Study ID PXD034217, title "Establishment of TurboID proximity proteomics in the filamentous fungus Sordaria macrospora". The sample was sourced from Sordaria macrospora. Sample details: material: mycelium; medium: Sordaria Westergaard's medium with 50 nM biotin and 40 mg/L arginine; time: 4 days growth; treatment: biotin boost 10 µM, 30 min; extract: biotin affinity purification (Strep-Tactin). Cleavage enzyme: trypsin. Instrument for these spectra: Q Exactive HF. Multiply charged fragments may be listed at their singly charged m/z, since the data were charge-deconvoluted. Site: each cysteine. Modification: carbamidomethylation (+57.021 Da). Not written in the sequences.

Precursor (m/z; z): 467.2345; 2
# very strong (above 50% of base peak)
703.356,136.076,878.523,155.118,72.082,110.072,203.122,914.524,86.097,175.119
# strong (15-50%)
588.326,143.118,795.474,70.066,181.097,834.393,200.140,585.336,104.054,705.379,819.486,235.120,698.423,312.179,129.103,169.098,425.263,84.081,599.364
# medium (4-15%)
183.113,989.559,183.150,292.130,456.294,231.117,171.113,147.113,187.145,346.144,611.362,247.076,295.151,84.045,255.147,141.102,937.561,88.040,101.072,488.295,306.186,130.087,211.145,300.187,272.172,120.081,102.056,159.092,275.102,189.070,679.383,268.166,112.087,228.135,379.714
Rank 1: VMDYIHR
Confidence: very high
Other contenders: none
Chemical formula: C41H64N12O11S
Calculated monoisotopic mass: 932.4538 Da
Mass error: +0.7 ppm
Matched intensity: 46%
Observed mass: 932.454 Da
Residues whose order the peaks leave open: none
Labelled peaks: imm(V) (72.082); imm(L/I) (86.097); imm(D) (88.040); imm(M) (104.054); imm(H) (110.072); imm(R-NH3) (112.087); imm(Y) (136.076); y1 (175.119); a2 (203.122); b2 (231.117); internal MD (247.076); y2-NH3 (295.151); y2 (312.179); b3 (346.144); y3 (425.263); y4 (588.326); y5 (703.356); y6 (834.393)